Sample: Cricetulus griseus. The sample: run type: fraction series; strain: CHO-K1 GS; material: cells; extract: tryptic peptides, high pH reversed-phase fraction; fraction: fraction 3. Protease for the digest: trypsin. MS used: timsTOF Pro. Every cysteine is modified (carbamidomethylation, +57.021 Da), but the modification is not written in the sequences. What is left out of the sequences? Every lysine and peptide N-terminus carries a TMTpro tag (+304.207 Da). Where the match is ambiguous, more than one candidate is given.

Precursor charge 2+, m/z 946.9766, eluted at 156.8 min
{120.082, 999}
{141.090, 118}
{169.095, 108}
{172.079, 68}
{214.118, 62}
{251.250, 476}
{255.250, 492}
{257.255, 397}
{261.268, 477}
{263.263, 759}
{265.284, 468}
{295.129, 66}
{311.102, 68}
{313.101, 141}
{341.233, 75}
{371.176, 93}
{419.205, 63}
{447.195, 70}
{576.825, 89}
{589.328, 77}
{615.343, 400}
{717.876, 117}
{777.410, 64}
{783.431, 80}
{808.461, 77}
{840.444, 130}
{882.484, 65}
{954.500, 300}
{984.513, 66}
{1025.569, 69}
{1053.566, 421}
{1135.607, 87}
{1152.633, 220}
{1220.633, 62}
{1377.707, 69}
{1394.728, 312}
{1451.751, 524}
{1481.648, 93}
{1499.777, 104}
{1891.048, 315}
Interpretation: YFPAGNVVNQGFFE (confidence 0.99)
Modified residues: only the fixed ones; Theoretical neutral mass: 1891.9429 Da; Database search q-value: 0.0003; Measured neutral mass: 1891.939 Da; Cleavage: one end was not made by the enzyme; Order taken from the database: Y1-F2, P3-A4, N9-Q10, F13-E14
Ions assigned:
m/z 120.082: immonium F
m/z 169.095: int(PA)
m/z 214.118: int(NV)
m/z 295.129: y2
m/z 447.195: int(NQGF)
m/z 615.343: b2
m/z 783.431: b4
m/z 840.444: b5
m/z 954.500: b6
m/z 1025.569: a7
m/z 1053.566: b7
m/z 1135.607: b8-17
m/z 1152.633: b8
m/z 1377.707: b10-17
m/z 1394.728: b10
m/z 1451.751: b11